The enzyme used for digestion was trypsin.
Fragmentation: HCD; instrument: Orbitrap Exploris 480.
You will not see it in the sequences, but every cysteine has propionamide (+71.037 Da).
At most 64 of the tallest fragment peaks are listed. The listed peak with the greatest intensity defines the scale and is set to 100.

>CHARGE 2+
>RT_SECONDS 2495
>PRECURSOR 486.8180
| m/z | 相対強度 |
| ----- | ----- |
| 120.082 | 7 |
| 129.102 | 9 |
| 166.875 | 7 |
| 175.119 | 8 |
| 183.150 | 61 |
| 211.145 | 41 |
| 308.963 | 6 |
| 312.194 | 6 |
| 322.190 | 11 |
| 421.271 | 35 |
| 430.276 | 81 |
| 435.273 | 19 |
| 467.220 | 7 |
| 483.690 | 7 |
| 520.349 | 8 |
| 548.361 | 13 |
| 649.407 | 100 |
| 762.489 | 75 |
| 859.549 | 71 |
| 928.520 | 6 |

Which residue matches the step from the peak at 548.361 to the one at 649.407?
A difference of 101.046 is observed; it matches threonine (T), residue mass 101.048.

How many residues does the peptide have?
It has 8 residues.

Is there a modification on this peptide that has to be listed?
No, nothing to report.

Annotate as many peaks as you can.
175.12 y1
322.19 y2
435.27 y3
548.36 y4
649.41 y5
762.49 y6
859.55 y7
430.28 y7^2+
211.15 b2
421.27 y7-H2O^2+
520.35 b5-H2O
183.15 a2
312.19 int PLT
120.08 imm. F

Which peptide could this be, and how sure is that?
- IPLTLLFR (high)

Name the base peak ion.
m/z 649.407, ion y5, the last 5 residues (TLLFR), charge 1+.

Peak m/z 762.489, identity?
The peak at m/z 762.489 comes from y6, that is, the last 6 residues (LTLLFR), charge 1+.

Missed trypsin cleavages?
The peptide contains none.